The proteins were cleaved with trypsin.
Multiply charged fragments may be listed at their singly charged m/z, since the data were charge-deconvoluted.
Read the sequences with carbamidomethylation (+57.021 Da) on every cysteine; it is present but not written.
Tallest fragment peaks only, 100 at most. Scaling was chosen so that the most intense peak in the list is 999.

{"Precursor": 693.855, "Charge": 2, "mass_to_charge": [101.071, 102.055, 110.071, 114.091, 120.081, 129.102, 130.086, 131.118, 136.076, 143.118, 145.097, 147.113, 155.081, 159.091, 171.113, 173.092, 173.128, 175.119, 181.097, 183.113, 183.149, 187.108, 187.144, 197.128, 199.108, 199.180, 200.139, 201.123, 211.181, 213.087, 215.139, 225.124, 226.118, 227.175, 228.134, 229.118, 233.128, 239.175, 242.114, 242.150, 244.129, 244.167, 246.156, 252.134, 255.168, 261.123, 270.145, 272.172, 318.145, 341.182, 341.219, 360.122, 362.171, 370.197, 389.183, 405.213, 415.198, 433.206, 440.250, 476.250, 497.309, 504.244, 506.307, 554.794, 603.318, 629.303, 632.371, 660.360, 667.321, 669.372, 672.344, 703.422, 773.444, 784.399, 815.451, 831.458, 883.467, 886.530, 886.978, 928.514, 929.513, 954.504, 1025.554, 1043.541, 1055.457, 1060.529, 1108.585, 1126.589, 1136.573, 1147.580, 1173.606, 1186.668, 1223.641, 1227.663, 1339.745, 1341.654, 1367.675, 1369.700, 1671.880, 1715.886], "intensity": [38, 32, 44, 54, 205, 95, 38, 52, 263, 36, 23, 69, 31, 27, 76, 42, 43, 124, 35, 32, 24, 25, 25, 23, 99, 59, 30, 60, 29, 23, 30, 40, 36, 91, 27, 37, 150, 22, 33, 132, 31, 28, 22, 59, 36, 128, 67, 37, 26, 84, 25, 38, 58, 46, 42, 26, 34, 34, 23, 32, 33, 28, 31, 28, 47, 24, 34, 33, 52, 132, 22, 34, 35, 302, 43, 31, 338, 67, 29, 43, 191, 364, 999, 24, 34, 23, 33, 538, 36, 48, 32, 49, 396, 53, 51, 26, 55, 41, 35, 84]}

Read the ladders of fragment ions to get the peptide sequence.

With m/z 693.855 and charge 2+, the precursor has a neutral mass of 1385.695 Da.

The y series is read from the C-terminus and starts from water plus a proton (19.018):
y1 175.119: +156.101 = R
y2 246.156: +71.037 = A
y4 506.307: +260.151 = possibly F + L/I (order not shown)
y5 669.372: +163.065 = Y
y6 784.399: +115.027 = D
y7 883.467: +99.068 = V
y8 954.504: +71.037 = A
y10 1126.589: +172.085 = possibly A + T (order not shown)
y11 1223.641: +97.052 = P
How far from the last y ion to MH+? 163.06 = Y

Reading from the N-terminal end, the b series starts at a proton (1.007):
b2 261.123: +260.116 = possibly L/I + M(+15.99), or P + Y (order not shown)
b3 362.171: +101.048 = T
b4 433.206: +71.035 = A
b5 504.244: +71.038 = A
b6 603.318: +99.074 = V

These steps get as far as YPTAAVDY[gap 260.151]AR, leaving the gaps open.

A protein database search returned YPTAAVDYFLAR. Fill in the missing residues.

FL accounts for the 260.151 gap (calc. 260.152).
Whole peptide: calculated 1385.698 Da, measured 1385.695.

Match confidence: 0.99
Peaks accounted for: 120.081 is F immonium | 136.076 is Y immonium | 143.118 is int AV-CO | 145.097 is int TA-CO | 155.081 is int TA-H2O | 171.113 is int AV | 173.092 is int TA | 175.119 is y1 | 181.097 is int PT-H2O | 199.108 is int PT | 226.118 is int TAA-H2O | 233.128 is a2 | 242.150 is int AAV | 244.129 is int TAA | 246.156 is y2 | 252.134 is int PTA-H2O | 261.123 is b2 | 270.145 is int PTA | 341.182 is int PTAA | 362.171 is b3 | 405.213 is a4 | 415.198 is b4-H2O | 433.206 is b4 | 440.250 is int PTAAV | 476.250 is a5 | 504.244 is b5 | 506.307 is y4 | 554.794 is y10-H2O^2 | 603.318 is b6 | 669.372 is y5 | 784.399 is y6 | 883.467 is y7 | 954.504 is y8 | 1108.585 is y10-H2O | 1126.589 is y10 | 1223.641 is y11